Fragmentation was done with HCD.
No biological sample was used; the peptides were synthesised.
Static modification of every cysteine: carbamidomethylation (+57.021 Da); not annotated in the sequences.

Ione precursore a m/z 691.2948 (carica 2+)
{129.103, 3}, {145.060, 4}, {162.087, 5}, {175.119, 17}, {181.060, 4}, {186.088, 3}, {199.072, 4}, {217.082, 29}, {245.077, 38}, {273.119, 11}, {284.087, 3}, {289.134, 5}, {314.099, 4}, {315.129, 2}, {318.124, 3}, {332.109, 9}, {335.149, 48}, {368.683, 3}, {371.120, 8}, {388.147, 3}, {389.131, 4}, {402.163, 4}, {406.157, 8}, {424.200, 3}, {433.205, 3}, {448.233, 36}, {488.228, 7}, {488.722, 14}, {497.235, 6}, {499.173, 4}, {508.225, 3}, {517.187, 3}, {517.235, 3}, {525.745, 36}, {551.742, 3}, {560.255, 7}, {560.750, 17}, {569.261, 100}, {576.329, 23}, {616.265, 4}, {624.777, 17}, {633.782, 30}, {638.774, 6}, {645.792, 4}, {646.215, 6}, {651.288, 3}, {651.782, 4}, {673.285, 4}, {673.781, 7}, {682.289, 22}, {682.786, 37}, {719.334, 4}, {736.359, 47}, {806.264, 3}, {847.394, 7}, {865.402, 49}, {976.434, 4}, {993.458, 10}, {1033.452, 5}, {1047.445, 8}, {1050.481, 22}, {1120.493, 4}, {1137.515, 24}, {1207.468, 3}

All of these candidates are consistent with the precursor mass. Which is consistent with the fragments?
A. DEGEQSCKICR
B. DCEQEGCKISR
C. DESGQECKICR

Choice C, DESGQECKICR. b and y ions matched: 13 for A, 3 for B and 22 for C.

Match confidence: confident, 99%
What each peak is:
ion	m/z
y1	175.119
y2	335.149
y3	448.233
y4	576.329
y5	736.359
y5^2	368.683
y6	865.402
y6^2	433.205
y7	993.458
y7^2	497.235
y8	1050.481
y8^2	525.745
y9	1137.515
y9^2	569.261
y10^2	633.782
b2	245.077
b3	332.109
b4	389.131
b5	517.187
b7	806.264
b9	1047.445
b10	1207.468
y2-NH3	318.124
y5-NH3	719.334
y6-H2O	847.394
y6-H2O^2	424.200
y7-NH3	976.434
y7-H2O^2	488.228
y7-NH3^2	488.722
y8-NH3	1033.452
y8-NH3^2	517.235
y9-NH3	1120.493
y9-H2O^2	560.255
y9-NH3^2	560.750
y10-H2O^2	624.777
b3-H2O	314.099
b4-H2O	371.120
b5-H2O	499.173
a2	217.082
parent-H2O^2	682.289
parent-NH3^2	682.786
int SG	145.060
int GQ	186.088
int SGQ	273.119
int CK	289.134
int GQE	315.129
int ESGQ	402.163